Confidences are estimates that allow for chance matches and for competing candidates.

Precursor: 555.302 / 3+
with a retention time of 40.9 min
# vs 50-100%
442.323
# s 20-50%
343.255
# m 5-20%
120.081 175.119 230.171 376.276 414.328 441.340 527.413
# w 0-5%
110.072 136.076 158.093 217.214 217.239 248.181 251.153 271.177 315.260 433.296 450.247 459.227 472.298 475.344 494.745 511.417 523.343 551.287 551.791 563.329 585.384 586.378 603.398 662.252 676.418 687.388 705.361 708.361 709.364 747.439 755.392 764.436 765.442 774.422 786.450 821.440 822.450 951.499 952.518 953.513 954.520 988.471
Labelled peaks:
  230.171 cleaved tag
  175.119 y1
  120.081 imm F
  563.329 y5
  450.247 y4
  494.745 b8^2
  676.418 y6
  459.227 b7^2
  158.093 y1-NH3
  551.791 b9^2 13C
  551.287 b9^2
  988.471 b8
  251.153 b2^2
Proposed peptide: (tmt)-RDC(cam)GGAAAILGAFR (90%)
Calculated monoisotopic mass: 1662.8827 Da
Bonds covered: 6 of 13
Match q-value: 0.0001
Protein match: Aminopeptidase-like 1 (Npepl1, A0A8I5Y6D5)
Taxon: Rattus norvegicus
Order not fixed by the main ion series: R1-D2, C3-A7, G11-F13

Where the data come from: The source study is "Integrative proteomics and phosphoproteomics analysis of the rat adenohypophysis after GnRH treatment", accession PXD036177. The biological material was derived from Rattus norvegicus. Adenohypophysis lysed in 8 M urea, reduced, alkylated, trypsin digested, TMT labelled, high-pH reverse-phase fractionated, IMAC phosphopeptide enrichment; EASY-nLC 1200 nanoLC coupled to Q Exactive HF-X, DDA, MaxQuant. Sample details: material: adenohypophysis; multiplexed conditions: negative control and GnRH (gonadorelin) treated. The proteins had been digested by trypsin. Fragmentation mode: HCD.